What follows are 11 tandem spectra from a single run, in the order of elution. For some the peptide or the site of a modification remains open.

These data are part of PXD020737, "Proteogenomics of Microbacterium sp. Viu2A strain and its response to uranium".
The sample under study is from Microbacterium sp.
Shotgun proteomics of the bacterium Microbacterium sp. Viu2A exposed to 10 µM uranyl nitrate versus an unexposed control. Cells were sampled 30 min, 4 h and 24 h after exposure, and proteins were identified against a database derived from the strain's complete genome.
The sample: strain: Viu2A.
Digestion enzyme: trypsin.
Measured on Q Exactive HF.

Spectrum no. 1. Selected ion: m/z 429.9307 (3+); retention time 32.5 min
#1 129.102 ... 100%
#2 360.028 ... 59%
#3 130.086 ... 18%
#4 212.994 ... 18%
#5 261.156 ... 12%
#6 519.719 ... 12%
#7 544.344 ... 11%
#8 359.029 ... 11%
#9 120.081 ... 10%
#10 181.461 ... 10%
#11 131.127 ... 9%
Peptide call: KSGKPVFLVANK, tentative, 60%
Fragment assignments:
y2 261.156
y5 544.344
y1-H2O 129.102
y1-NH3 130.086
Imm-F 120.081

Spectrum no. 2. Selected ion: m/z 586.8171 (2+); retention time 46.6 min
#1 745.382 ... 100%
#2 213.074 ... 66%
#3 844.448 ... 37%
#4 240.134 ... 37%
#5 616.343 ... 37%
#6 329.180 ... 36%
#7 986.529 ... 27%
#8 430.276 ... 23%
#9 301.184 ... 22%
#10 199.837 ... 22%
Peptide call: VSAAVEADIAAR, fairly confident, 90%
Modifications: none
Theoretical neutral mass: 1171.6197 Da
Precursor error: -0.0 ppm
Fragment assignments:
y4 430.276
y6 616.343
y7 745.382
y8 844.448
y10 986.529
b4 329.180
b3-H2O 240.134
a4 301.184

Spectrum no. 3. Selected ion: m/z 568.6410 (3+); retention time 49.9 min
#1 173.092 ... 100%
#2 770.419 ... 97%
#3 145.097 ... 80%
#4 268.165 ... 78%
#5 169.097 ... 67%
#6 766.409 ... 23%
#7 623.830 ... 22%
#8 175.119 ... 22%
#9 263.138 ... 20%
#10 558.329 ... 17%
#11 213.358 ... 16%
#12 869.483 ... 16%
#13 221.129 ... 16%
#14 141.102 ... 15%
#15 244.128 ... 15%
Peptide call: TAATLYVVPADREAAR, fairly confident, 90%
Modifications: none
Theoretical neutral mass: 1702.9002 Da
Precursor error: +0.5 ppm
Fragment assignments:
y1 175.119
y11^2+ 623.830
y14^2+ 766.409
b2 173.092
b3 244.128
a2 145.097
int(PA-CO) 141.102
int(PA) 169.097
int(YV) 263.138
int(VPA) 268.165

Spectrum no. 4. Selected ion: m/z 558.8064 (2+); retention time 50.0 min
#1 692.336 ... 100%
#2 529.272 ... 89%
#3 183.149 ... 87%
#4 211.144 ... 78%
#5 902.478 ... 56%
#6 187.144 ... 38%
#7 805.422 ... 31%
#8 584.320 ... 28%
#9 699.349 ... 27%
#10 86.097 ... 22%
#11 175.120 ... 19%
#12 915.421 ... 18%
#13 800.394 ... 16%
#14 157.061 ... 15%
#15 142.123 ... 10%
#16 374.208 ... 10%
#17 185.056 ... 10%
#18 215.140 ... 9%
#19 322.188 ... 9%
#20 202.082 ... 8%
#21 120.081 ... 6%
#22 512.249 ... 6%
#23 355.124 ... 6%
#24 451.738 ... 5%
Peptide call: LTPLYPQER, confident, 99%
Modifications: none
Theoretical neutral mass: 1115.5975 Da
Precursor error: +0.7 ppm
Fragment assignments:
y1 175.120
y4 529.272
y5 692.336
y6 805.422
y7 902.478
y7^2+ 451.738
b2 215.140
y4-NH3 512.249
a2 187.144
int(PL-CO) 183.149
int(PL) 211.144
int(PLY) 374.208
Imm-L/I 86.097
Probably co-isolated: SNDTDYVFR, charge 2, m/z 558.75; its peaks: b2 202.082, y2 322.188, y4 584.320, y5 699.349, y6 800.394, y7 915.421

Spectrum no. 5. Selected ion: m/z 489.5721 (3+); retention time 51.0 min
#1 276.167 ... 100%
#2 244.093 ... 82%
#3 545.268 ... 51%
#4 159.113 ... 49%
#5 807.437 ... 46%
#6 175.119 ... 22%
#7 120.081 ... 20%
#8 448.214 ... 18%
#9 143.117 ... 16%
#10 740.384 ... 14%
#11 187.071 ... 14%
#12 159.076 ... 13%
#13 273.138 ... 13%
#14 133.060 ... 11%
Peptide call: VALHWEGEPGDTR, fairly confident, 90%
Modifications: none
Theoretical neutral mass: 1465.6950 Da
Precursor error: -0.4 ppm
Fragment assignments:
y1 175.119
y2 276.167
y4 448.214
y5 545.268
y5^2+ 273.138
a2 143.117
int(EG-CO) 159.076
int(EG) 187.071

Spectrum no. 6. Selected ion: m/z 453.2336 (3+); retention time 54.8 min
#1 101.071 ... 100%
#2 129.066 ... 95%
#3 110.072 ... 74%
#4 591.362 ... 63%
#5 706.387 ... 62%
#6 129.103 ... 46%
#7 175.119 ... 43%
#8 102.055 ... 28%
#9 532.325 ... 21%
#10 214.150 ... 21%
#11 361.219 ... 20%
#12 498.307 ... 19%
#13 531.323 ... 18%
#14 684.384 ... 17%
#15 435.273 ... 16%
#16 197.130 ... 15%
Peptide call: GAELSGHDGVLFR, fairly confident, 90%
Modifications: none
Theoretical neutral mass: 1356.6786 Da
Precursor error: +0.3 ppm
Fragment assignments:
y1 175.119
y3 435.273
y5 591.362
y6 706.387
b2 129.066
a2 101.071
Imm-E 102.055
Imm-H 110.072

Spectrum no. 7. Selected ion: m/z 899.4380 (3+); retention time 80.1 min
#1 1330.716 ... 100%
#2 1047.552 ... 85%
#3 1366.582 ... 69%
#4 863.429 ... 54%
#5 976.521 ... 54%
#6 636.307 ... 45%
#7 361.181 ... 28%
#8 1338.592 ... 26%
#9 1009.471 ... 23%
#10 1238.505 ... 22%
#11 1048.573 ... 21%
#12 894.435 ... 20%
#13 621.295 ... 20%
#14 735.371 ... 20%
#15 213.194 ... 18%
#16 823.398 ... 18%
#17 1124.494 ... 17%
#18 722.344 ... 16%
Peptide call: RSETFTTADDNQPSVAIQVFQGER, confident, 99%
Modifications: none
Theoretical neutral mass: 2695.2838 Da
Precursor error: +3.1 ppm
Fragment assignments:
y3 361.181
y5 636.307
y6 735.371
y7 863.429
y8 976.521
y9 1047.552
y12 1330.716
b5 621.295
b6 722.344
b7 823.398
b8 894.435
b9 1009.471
b10 1124.494
b11 1238.505
b12 1366.582
a12 1338.592

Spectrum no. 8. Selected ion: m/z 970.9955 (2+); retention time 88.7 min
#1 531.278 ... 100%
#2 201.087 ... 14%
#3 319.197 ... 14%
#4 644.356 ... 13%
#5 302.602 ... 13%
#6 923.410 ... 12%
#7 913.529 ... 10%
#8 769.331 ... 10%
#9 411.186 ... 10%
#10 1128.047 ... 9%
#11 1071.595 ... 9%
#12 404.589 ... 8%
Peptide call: (-17.03)-QVEAEQTTASGLVIPDTAK, fairly confident, 90%
Modifications: cyclisation to pyroglutamate on the N-terminus
Theoretical neutral mass: 1939.9739 Da
Precursor error: +1.3 ppm
Fragment assignments:
y3 319.197
y5 531.278
y6 644.356
y9 913.529
y11 1071.595
b4 411.186
b7 769.331
b9-H2O 923.410
int(EA) 201.087

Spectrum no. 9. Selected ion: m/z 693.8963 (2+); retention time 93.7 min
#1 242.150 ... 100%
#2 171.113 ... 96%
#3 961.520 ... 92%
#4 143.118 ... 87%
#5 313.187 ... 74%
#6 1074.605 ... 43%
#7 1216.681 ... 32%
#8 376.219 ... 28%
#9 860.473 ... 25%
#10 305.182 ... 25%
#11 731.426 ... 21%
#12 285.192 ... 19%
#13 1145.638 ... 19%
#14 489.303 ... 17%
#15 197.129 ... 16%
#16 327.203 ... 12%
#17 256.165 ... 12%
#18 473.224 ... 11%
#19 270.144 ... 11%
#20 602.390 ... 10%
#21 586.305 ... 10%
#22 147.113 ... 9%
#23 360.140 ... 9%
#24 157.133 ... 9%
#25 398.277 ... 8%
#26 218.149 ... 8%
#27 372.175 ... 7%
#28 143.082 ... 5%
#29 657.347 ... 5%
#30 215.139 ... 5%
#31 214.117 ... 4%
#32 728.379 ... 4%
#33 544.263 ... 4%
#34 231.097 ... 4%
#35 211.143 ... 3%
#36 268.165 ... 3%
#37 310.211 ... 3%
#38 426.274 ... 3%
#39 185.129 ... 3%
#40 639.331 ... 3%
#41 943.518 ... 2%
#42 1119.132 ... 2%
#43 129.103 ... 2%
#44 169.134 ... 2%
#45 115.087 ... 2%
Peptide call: AVAAITEELLASAK, confident, 99%
Modifications: none
Theoretical neutral mass: 1385.7766 Da
Precursor error: +1.0 ppm
Fragment assignments:
y1 147.113
y2 218.149
y3 305.182
y4 376.219
y5 489.303
y6 602.390
y7 731.426
y8 860.473
y9 961.520
y10 1074.605
y11 1145.638
y12 1216.681
b2 171.113
b3 242.150
b4 313.187
b5 426.274
y1-H2O 129.103
y9-H2O 943.518
a2 143.118
a4 285.192
a5 398.277
int(AA-CO) 115.087
int(AA) 143.082
int(AI-CO) 157.133
int(AI) 185.129
int(IT-H2O) 197.129
int(IT) 215.139
int(TE) 231.097
int(AAI) 256.165
int(TEE) 360.140
int(EEL) 372.175
int(ITEE) 473.224

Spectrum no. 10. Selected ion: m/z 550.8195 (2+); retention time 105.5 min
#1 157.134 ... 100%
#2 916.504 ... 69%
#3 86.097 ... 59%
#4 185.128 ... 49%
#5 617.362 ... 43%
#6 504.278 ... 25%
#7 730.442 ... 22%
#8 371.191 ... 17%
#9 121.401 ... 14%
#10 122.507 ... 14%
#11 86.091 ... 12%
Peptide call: ALADILESIR, fairly confident, 90%
Modifications: none
Theoretical neutral mass: 1099.6237 Da
Precursor error: +0.7 ppm
Fragment assignments:
y4 504.278
y5 617.362
y6 730.442
y8 916.504
b2 185.128
b4 371.191
a2 157.134
Imm-L/I 86.097

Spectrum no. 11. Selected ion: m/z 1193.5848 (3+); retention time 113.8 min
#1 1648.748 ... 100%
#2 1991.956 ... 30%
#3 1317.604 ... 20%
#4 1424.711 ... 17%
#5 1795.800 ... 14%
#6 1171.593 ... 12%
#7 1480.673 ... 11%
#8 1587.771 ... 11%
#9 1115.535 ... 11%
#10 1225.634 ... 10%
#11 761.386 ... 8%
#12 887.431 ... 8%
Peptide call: AQAELAATASKEPGVYPVFPAYSDEVYSFVSER, fairly confident, 90%
Modifications: none
Theoretical neutral mass: 3577.7253 Da
Precursor error: +2.0 ppm
Fragment assignments:
y7 887.431
y9 1115.535
y11 1317.604
y12 1480.673
y14 1648.748
y15 1795.800
y17 1991.956
b12 1171.593
b15 1424.711
b16 1587.771